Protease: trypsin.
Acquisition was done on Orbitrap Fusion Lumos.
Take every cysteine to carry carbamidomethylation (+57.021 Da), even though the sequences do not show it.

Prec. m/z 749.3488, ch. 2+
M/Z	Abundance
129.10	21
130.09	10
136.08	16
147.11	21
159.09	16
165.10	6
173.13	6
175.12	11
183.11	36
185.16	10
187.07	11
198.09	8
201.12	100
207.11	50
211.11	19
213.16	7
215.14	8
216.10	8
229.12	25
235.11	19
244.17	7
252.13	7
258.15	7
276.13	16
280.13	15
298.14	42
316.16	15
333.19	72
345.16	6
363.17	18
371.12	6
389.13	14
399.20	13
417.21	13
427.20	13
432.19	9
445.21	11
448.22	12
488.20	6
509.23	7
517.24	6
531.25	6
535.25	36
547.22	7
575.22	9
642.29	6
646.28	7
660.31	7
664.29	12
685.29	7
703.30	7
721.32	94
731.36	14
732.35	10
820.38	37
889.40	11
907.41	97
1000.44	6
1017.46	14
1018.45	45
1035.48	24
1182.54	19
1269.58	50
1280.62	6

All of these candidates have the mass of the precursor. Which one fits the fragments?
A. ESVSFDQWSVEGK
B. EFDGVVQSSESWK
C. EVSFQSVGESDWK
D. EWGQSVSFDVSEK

EVSFQSVGESDWK, candidate C. Number of matched b and y ions: 4 for A, 2 for B, 12 for C and 2 for D.

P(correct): 0.99
Explained peaks: y1-H2O (129.10); y1-NH3 (130.09); y1 (147.11); Imm-W (159.09); internal GE (187.07); internal QS-H2O (198.09); a2 (201.12); internal SF-CO (207.11); b2-H2O (211.11); internal QS (216.10); b2 (229.12); internal SF (235.11); internal FQ (276.13); b3-H2O (298.14); y2 (333.19); internal SFQ-H2O (345.16); internal SFQ (363.17); internal GESD (389.13); b4-H2O (445.21); y3 (448.22); y9-H2O 2+ (509.23); y4-H2O (517.24); y4 (535.25); y5-H2O (646.28); y5 (664.29); y6-H2O (703.30); y6 (721.32); y7 (820.38); y8-H2O (889.40); y8 (907.41); y9-H2O (1017.46); y9-NH3 (1018.45); y9 (1035.48); y10 (1182.54); y11 (1269.58)